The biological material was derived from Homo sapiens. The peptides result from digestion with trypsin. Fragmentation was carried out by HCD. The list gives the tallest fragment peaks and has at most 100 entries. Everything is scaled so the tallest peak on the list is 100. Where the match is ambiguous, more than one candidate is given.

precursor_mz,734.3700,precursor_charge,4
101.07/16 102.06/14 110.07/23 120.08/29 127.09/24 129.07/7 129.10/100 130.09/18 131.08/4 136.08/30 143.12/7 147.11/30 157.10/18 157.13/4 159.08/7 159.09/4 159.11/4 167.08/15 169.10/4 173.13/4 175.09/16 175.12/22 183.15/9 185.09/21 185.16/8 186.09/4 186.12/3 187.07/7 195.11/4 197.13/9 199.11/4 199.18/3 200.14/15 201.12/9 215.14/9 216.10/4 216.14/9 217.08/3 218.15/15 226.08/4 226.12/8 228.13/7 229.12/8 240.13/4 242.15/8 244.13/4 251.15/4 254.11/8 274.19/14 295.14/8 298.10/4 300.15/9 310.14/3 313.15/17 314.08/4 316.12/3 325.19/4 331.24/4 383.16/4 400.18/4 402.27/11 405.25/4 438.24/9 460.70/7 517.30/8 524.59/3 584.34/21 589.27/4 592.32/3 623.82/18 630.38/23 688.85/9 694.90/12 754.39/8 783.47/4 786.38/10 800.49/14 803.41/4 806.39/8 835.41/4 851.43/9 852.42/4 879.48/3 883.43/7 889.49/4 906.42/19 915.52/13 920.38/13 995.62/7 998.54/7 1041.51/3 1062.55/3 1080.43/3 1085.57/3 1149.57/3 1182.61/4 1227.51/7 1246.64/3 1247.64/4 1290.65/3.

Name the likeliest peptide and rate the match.
KYLKNEVEEGVSPSQPSM(+15.99)DGILDAIAK, good

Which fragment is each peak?
147.11 y1 +K, 218.15 y2 +A, 331.24 y3 +I, 402.27 y4 +A, 517.30 y5 +D, 630.38 y6 +L, 800.49 y8 +GI, 915.52 y9 +D, 1062.55 y10 +M(+15.99), 1149.57 y11 +S, 1246.64 y12 +P, 623.82 y12^2+, 405.25 b3 +KYL, 688.85 b12^2+, 129.10 y1-H2O, 130.09 y1-NH3, 200.14 y2-H2O, 201.12 y2-NH3, 783.47 y8-NH3, 226.12 int GVS-H2O, 244.13 int GVS, 295.14 int PSQ-H2O, 298.10 int EEG-H2O, 300.15 int LDA, 313.15 int PSQ, 316.12 int EEG, 400.18 int SPSQ, 101.07 immonium Q, 102.06 immonium E, 136.08 immonium Y, 1247.64 y12 isotope